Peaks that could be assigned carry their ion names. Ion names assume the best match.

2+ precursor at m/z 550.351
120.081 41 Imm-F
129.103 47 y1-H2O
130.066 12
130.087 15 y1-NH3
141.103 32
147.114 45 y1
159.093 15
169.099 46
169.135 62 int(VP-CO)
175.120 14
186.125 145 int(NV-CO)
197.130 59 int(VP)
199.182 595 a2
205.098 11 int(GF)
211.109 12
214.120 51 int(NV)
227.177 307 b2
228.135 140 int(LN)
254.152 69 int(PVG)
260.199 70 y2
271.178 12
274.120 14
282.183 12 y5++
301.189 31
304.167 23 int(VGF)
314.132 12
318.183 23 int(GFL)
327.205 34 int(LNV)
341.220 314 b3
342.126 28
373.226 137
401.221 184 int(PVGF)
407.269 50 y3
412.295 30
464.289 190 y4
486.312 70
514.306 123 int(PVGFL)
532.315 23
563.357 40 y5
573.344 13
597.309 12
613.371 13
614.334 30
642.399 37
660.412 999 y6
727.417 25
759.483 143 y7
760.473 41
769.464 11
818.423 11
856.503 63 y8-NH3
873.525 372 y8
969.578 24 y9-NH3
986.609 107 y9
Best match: ILNVPVGFLK (firm, 99%)
Monoisotopic mass: 1098.6801 Da; Explained intensity: 86%; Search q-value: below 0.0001; Measured neutral mass: 1098.687 Da; Stretches of unproven order: none

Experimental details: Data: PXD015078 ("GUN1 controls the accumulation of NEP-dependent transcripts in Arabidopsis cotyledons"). Sample origin: Arabidopsis thaliana. Sample conditions: strain: Col-0; genotype: wild type; material: seedlings (cotyledons); treatment: lincomycin; time: 6 days after sowing; extract: soluble protein fraction. The protease here was trypsin. Tandem mass spectra were obtained on Q Exactive.